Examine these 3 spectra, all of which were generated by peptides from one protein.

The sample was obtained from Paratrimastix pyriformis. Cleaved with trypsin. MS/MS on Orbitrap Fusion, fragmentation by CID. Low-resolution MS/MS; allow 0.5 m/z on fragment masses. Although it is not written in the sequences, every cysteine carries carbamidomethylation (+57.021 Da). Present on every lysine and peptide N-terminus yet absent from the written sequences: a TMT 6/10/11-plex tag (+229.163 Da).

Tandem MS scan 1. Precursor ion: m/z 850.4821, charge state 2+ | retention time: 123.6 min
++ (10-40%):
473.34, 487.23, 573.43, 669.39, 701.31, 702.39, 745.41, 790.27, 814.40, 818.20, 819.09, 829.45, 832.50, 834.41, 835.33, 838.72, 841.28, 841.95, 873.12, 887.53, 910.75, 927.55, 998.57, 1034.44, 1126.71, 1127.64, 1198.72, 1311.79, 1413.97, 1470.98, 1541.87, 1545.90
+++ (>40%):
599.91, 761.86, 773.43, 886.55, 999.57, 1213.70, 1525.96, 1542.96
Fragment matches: 573.43: y5, 701.31: y6 +Q, 814.40: y7 +L, 927.55: y8 +L, 998.57: y9 +A, 1126.71: y10 +Q, 1213.70: y11 +S, 1413.97: y13 +AE, 487.23: b3 +GAE, 702.39: b5 +SQ, 773.43: b6 +A, 886.55: b7 +L, 999.57: b8 +L, 1127.64: b9 +Q, 1198.72: b10 +A, 1311.79: b11 +L, 1525.96: b13 +VD, 745.41: a6, 841.28: parent-H2O 2+, 887.53: b7 M+1
Call: GAESQALLQALVDR
Chance of being right: 0.99

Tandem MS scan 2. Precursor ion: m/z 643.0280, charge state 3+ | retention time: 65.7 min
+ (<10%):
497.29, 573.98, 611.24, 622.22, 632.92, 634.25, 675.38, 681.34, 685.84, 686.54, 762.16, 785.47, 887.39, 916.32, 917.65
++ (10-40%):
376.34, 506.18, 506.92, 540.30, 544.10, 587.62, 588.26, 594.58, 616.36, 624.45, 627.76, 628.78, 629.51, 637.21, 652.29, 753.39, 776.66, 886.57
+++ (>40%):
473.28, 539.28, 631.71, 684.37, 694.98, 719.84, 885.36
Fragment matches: 376.34: y1 +K, 539.28: y2 +Y, 652.29: y3 +L, 753.39: y4 +T, 916.32: y5 +Y, 611.24: b3 +RQP, 785.47: b5 +SS, 506.18: b7 2+ +PE, 587.62: b8 2+ +Y, 694.98: b10 2+ +TL, 776.66: b11 2+ +Y, 681.34: b4-NH3, 629.51: b9-H2O 2+, 685.84: b10-H2O 2+, 637.21: parent-H2O 3+, 540.30: y2 M+1
Call: RQPSSPEYTLYK
Chance of being right: 0.99

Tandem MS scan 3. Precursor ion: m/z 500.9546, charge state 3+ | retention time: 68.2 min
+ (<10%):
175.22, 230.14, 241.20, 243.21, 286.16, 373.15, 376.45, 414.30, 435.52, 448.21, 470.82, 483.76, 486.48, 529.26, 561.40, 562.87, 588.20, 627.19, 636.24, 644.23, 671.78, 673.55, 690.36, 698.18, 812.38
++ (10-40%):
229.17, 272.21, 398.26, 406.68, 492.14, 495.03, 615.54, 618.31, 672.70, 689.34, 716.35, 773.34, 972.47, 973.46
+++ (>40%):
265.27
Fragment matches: 272.21: y2 +PR, 529.26: y4 +TR, 265.27: y4 2+, 644.23: y5 +D, 812.38: y7 +PA, 406.68: y7 2+, 470.82: y9 2+ +GA, 562.87: y11 2+ +AI, 448.21: b2 +FA, 561.40: b3 +I, 618.31: b4 +G, 689.34: b5 +A, 972.47: b8 +PAD, 615.54: b10 2+ +TR, 627.19: y5-NH3, 495.03: parent-H2O 3+, 690.36: b5 M+1, 973.46: b8 M+1
Call: FAIGAPADTRPR
Chance of being right: 0.99

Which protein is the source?
Exoskeleton protein RP43 (PAPYR_3581, A0ABQ8UP16).